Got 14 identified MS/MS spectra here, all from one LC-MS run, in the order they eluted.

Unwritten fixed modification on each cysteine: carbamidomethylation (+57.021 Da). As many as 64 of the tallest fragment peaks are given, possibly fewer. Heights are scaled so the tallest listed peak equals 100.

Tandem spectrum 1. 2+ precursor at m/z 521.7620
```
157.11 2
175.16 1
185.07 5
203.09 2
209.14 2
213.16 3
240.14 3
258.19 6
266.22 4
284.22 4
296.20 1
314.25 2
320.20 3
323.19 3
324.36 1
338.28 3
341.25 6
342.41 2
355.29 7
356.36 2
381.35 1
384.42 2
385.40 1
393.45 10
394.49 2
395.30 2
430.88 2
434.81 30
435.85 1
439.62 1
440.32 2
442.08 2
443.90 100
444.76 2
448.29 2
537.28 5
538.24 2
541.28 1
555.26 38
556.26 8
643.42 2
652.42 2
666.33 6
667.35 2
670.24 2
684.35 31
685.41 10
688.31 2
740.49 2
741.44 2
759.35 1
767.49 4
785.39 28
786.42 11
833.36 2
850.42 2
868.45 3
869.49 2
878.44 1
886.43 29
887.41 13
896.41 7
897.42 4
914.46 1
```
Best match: GVTTEAEAHK
Assignment confidence: confident
What each peak is: b2 at 157.11; b3-H2O at 240.14; b3 at 258.19; y2-H2O at 266.22; y2 at 284.22; y3-NH3 at 338.28; b4-H2O at 341.25; y3 at 355.29; y3 iso1 at 356.36; y7(2+) at 393.45; y8-H2O(2+) at 434.81; y8(2+) at 443.90; y5-H2O at 537.28; y5 at 555.26; y5 iso1 at 556.26; y6-H2O at 666.33; y6 at 684.35; y6 iso1 at 685.41; b7 at 688.31; y7-H2O at 767.49; y7 at 785.39; y7 iso1 at 786.42; y8 at 886.43; y8 iso1 at 887.41; b9 at 896.41; b9 iso1 at 897.42

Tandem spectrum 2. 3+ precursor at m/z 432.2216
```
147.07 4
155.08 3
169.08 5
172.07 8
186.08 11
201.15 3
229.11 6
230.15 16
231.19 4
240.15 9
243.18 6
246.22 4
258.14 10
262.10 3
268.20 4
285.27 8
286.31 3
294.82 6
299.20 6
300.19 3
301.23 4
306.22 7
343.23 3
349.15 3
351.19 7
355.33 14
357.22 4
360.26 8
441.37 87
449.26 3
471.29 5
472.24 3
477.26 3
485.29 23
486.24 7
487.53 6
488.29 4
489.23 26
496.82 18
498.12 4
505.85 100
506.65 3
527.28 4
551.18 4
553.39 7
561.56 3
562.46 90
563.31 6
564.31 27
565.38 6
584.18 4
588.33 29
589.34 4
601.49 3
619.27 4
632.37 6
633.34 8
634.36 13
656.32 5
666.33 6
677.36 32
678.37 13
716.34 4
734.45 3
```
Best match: GNLETASHPNVR
Assignment confidence: confident
What each peak is: b2 at 172.07; b5(2+) at 258.14; y6(2+) at 355.33; y8(2+) at 441.37; y4 at 485.29; y4 iso1 at 486.24; y9-H2O(2+) at 496.82; y9(2+) at 505.85; y10(2+) at 562.46

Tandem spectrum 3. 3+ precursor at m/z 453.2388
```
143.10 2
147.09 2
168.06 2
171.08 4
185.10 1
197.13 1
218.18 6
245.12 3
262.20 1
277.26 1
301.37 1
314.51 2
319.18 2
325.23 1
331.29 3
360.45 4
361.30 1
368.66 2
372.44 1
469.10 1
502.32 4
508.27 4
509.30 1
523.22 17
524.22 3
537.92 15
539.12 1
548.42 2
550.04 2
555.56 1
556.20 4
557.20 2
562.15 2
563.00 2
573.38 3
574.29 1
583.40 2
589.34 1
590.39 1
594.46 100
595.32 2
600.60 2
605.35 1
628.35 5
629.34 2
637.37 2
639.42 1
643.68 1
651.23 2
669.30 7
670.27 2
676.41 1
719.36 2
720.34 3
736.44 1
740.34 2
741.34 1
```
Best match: AVLAHM(+15.99)PVYQGR
Assignment confidence: confident
What each peak is: a2 at 143.10; b2 at 171.08; b7(2+) at 368.66; y8(2+) at 502.32; y4 at 523.22; y4 iso1 at 524.22; y9(2+) at 537.92; y10(2+) at 594.46

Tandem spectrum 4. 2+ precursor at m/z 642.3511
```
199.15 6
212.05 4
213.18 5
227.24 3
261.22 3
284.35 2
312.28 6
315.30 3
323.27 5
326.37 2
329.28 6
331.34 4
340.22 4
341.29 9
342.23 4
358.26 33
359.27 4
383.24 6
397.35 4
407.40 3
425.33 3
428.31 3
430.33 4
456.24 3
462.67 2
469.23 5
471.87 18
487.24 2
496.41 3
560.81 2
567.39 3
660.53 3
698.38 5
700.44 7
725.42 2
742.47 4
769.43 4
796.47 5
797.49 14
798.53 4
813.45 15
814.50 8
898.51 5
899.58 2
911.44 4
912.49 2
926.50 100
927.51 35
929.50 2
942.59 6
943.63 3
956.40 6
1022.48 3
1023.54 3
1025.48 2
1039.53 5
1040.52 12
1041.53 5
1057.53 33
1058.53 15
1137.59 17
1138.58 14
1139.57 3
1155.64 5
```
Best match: LIDEARVEPNK
Assignment confidence: confident
What each peak is: a2 at 199.15; b2 at 227.24; y2 at 261.22; y3-H2O at 340.22; b3 at 342.23; y3 at 358.26; y3 iso1 at 359.27; y4-H2O at 469.23; y8(2+) at 471.87; y4 at 487.24; b6 at 698.38; y6-NH3 at 725.42; y6 at 742.47; a7 at 769.43; y7-NH3 at 796.47; b7 at 797.49; b7 iso1 at 798.53; y7 at 813.45; y7 iso1 at 814.50; a8 at 898.51; b8 at 926.50; b8 iso1 at 927.51; y8 at 942.59; y8 iso1 at 943.63; b9 at 1023.54; y9-H2O at 1039.53; y9-NH3 at 1040.52; y9-NH3 iso1 at 1041.53; y9 at 1057.53; y9 iso1 at 1058.53; b10 at 1137.59; b10 iso1 at 1138.58

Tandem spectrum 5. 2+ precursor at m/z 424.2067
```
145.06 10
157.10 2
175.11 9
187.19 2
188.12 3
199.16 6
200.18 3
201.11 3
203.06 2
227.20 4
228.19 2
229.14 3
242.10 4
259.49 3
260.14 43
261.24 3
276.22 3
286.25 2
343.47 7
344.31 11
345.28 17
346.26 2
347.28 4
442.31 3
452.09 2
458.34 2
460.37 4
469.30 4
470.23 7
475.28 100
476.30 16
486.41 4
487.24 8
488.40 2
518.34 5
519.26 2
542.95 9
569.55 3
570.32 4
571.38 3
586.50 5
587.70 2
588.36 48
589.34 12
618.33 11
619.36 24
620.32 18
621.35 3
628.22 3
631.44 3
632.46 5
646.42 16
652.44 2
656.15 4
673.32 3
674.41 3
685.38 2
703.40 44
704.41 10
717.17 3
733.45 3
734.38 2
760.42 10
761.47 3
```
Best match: SGDLNWR
Assignment confidence: confident
What each peak is: b2 at 145.06; y1-H2O at 157.10; y1 at 175.11; b3-H2O at 242.10; b3 at 260.14; b5-H2O at 469.30; b5-NH3 at 470.23; y3 at 475.28; y3 iso1 at 476.30; b5 at 487.24; b5 iso1 at 488.40; y4 at 588.36; y4 iso1 at 589.34; b6 at 673.32; y5-H2O at 685.38; y5 at 703.40; y5 iso1 at 704.41; y6 at 760.42; y6 iso1 at 761.47

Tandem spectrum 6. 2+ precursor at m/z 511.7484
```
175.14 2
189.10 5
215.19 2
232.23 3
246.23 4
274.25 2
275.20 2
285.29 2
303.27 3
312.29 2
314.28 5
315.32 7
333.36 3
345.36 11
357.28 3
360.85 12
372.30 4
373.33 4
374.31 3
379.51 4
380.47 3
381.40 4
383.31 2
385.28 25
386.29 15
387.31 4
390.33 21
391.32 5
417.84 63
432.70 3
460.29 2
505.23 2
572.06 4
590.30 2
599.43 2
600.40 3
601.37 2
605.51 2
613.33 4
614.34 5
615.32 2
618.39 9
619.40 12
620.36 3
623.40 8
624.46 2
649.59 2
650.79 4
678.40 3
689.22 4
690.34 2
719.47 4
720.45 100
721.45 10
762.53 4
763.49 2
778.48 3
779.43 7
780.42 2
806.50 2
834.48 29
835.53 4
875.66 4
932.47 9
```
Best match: TSNPYDLGR
Assignment confidence: confident
What each peak is: y1 at 175.14; b2 at 189.10; y2-NH3 at 215.19; y2 at 232.23; b3 at 303.27; y3 at 345.36; y6(2+) at 360.85; a4 at 372.30; b4-NH3 at 383.31; y7(2+) at 417.84; y4 at 460.29; y5 at 623.40; y5 iso1 at 624.46; b6 at 678.40; y6 at 720.45; y6 iso1 at 721.45; y7 at 834.48; y7 iso1 at 835.53

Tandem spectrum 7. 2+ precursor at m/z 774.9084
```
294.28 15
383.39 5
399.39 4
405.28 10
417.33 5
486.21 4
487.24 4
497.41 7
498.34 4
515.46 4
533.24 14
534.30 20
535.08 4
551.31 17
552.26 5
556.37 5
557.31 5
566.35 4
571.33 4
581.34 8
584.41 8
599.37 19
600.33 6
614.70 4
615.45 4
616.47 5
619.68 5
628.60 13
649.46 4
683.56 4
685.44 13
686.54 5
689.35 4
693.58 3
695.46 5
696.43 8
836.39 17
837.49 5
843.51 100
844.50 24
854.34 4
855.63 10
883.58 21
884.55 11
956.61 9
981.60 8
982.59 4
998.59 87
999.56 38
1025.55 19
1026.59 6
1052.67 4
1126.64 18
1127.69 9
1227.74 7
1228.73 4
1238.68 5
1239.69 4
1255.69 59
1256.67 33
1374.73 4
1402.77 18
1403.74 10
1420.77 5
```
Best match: RILNSEGLDQEFK
Assignment confidence: probable
What each peak is: y2 at 294.28; b3 at 383.39; y3-H2O at 405.28; b4 at 497.41; y4-H2O at 533.24; y4-NH3 at 534.30; y4 at 551.31; y4 iso1 at 552.26; a5 at 556.37; b5-H2O at 566.35; b5 at 584.41; b11(2+) at 628.60; a6 at 685.44; b6-H2O at 695.46; b6-NH3 at 696.43; y7 at 836.39; y7 iso1 at 837.49; a8 at 855.63; b8 at 883.58; b8 iso1 at 884.55; b9-NH3 at 981.60; b9-NH3 iso1 at 982.59; b9 at 998.59; b9 iso1 at 999.56; y9 at 1052.67; b10 at 1126.64; b10 iso1 at 1127.69; a11 at 1227.74; b11-NH3 at 1238.68; b11-NH3 iso1 at 1239.69; b11 at 1255.69; b11 iso1 at 1256.67; b12 at 1402.77; b12 iso1 at 1403.74

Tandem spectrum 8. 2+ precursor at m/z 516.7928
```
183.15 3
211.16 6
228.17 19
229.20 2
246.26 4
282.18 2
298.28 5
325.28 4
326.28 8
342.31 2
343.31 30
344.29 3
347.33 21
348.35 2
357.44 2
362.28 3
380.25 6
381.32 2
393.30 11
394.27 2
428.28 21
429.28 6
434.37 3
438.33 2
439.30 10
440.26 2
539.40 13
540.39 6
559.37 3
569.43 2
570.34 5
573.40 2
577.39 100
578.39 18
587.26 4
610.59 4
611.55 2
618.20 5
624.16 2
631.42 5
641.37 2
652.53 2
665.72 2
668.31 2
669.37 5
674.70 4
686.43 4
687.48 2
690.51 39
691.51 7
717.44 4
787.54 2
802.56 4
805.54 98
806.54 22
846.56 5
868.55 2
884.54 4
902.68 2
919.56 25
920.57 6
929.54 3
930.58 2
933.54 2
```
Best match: LNDIMVTVK
Assignment confidence: confident
What each peak is: b2-NH3 at 211.16; b2 at 228.17; y2 at 246.26; b3-H2O at 325.28; b3-NH3 at 326.28; b3 at 343.31; y3 at 347.33; a4 or y4-H2O at 428.28; b4-H2O at 438.33; b4-NH3 at 439.30; b4-NH3 iso1 at 440.26; b5-H2O at 569.43; b5-NH3 at 570.34; y5 at 577.39; y5 iso1 at 578.39; b5 at 587.26; b6-NH3 at 669.37; b6 at 686.43; b6 iso1 at 687.48; y6 at 690.51; y6 iso1 at 691.51; y7 at 805.54; y7 iso1 at 806.54; b8-H2O at 868.55; y8 at 919.56; y8 iso1 at 920.57

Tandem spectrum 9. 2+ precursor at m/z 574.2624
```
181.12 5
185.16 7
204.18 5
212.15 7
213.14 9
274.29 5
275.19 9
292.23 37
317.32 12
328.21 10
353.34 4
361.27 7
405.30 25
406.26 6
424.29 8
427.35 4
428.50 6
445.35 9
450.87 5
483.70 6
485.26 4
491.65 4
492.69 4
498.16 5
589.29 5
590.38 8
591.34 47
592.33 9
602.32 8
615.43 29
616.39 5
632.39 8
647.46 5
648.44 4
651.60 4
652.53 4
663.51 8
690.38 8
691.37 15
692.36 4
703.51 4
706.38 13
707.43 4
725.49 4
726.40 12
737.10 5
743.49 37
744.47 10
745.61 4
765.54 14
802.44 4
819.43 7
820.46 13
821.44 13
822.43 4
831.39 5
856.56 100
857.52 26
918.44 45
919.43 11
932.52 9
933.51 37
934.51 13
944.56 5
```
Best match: QTPDDWMVR
Assignment confidence: confident
What each peak is: b2-H2O at 212.15; b2-NH3 at 213.14; y2 at 274.29; y3 at 405.30; y3 iso1 at 406.26; b4-H2O at 424.29; y4 at 591.34; y4 iso1 at 592.33; y5 at 706.38; y5 iso1 at 707.43; b6-NH3 at 726.40; b6 at 743.49; b6 iso1 at 744.47; y6 at 821.44; y6 iso1 at 822.43; y7 at 918.44; y7 iso1 at 919.43

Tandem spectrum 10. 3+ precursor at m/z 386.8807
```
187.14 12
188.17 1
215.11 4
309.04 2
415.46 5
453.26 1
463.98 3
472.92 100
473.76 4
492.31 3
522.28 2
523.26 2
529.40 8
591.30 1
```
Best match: TIDTHVFGLR
Assignment confidence: confident
What each peak is: a2 at 187.14; b2 at 215.11; y7(2+) at 415.46; y8(2+) at 472.92; y4 at 492.31; y9(2+) at 529.40; y5 at 591.30

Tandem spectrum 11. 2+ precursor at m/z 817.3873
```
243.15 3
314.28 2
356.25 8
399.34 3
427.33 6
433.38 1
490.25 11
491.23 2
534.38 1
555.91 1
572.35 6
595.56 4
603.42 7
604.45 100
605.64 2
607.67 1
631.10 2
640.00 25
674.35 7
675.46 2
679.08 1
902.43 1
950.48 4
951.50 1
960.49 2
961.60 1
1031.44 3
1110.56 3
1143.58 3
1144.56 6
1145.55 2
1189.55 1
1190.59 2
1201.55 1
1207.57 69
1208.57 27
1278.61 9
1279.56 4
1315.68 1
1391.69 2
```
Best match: IELAPCM(+15.99)EALGNSGR
Assignment confidence: confident
What each peak is: b2 at 243.15; b3 at 356.25; a4 at 399.34; b4 at 427.33; y5 at 490.25; y5 iso1 at 491.23; y6 at 603.42; y11(2+) at 604.45; y12(2+) at 640.00; y7 at 674.35; y7 iso1 at 675.46; y9 at 950.48; y9 iso1 at 951.50; b8 at 960.49; b8 iso1 at 961.60; b9 at 1031.44; y10 at 1110.56; b10 at 1144.56; b10 iso1 at 1145.55; y11-H2O at 1189.55; y11-NH3 at 1190.59; b11 at 1201.55; y11 at 1207.57; y11 iso1 at 1208.57; y12 at 1278.61; y12 iso1 at 1279.56; b12 at 1315.68

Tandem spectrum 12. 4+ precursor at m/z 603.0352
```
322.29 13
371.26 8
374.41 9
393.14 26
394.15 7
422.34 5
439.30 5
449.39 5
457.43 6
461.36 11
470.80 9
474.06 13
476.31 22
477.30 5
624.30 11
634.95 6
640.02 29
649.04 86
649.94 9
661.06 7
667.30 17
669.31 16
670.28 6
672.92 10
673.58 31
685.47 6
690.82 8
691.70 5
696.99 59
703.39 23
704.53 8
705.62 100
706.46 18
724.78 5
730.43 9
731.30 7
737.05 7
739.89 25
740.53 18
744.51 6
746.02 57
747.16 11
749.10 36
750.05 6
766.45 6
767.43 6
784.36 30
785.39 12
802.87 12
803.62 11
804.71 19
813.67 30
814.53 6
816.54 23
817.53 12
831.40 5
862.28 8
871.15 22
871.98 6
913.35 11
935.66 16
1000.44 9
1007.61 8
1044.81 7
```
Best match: SDM(+15.99)THARPALTVLSEDEM(+15.99)AFR
Assignment confidence: probable
What each peak is: y2 at 322.29; y3 at 393.14; y3 iso1 at 394.15; b13(3+) at 470.80; b17(3+) at 624.30; b12-H2O(2+) at 640.02; b12(2+) at 649.04; y5 at 669.31; y5 iso1 at 670.28; b13(2+) at 705.62; b20(3+) at 746.02; b14(2+) at 749.10; y6-H2O at 766.45; y6 at 784.36; y6 iso1 at 785.39; b15(2+) at 813.67; b16(2+) at 871.15; y7 at 913.35; b17(2+) at 935.66; y8 at 1000.44

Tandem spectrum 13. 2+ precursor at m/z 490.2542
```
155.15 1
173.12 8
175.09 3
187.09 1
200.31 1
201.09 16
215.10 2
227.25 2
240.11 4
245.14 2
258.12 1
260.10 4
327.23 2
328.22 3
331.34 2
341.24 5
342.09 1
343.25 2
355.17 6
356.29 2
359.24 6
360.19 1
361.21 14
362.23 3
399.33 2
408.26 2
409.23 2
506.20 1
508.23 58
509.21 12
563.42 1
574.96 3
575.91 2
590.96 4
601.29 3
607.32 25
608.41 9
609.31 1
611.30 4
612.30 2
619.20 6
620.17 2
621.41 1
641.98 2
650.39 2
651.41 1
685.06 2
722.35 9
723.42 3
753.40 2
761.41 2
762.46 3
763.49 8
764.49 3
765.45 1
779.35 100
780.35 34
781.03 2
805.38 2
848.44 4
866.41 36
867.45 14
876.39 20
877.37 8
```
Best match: LSGDVFWR
Assignment confidence: confident
What each peak is: a2 at 173.12; y1 at 175.09; b2 at 201.09; b3-H2O at 240.11; b4-H2O at 355.17; b4-H2O iso1 at 356.29; y2 at 361.21; y2 iso1 at 362.23; y3 at 508.23; y3 iso1 at 509.21; b6-H2O at 601.29; y4 at 607.32; y4 iso1 at 608.41; b6 at 619.20; b6 iso1 at 620.17; y5 at 722.35; y5 iso1 at 723.42; y6 at 779.35; y6 iso1 at 780.35; b7 at 805.38; y7-H2O at 848.44; y7 at 866.41; y7 iso1 at 867.45

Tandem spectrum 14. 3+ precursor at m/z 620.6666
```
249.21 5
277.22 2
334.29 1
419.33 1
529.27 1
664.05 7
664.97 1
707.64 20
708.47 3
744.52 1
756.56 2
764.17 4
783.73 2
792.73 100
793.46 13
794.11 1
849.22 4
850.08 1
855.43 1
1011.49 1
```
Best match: YLGLSPNALDRAEIEAK
Assignment confidence: probable
What each peak is: a2 at 249.21; b2 at 277.22; y12(2+) at 664.05; y13(2+) at 707.64; y14(2+) at 764.17; y15(2+) at 792.73

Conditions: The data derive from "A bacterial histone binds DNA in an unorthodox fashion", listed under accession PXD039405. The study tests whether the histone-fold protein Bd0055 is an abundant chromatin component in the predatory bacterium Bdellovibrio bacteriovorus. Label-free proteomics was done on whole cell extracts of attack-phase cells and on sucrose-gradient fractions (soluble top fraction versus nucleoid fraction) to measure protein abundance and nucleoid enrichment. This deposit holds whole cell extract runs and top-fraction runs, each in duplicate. Recorded for this sample: organism: Bdellovibrio bacteriovorus; material: cells; extract: sucrose gradient top fraction (soluble cytosolic proteins); method: LTQ Orbitrap Velos, CID, 120 min stepped gradient. The proteins had been digested by trypsin. Tandem mass spectra were obtained by CID. Expect fragment mass errors of up to 0.5 m/z.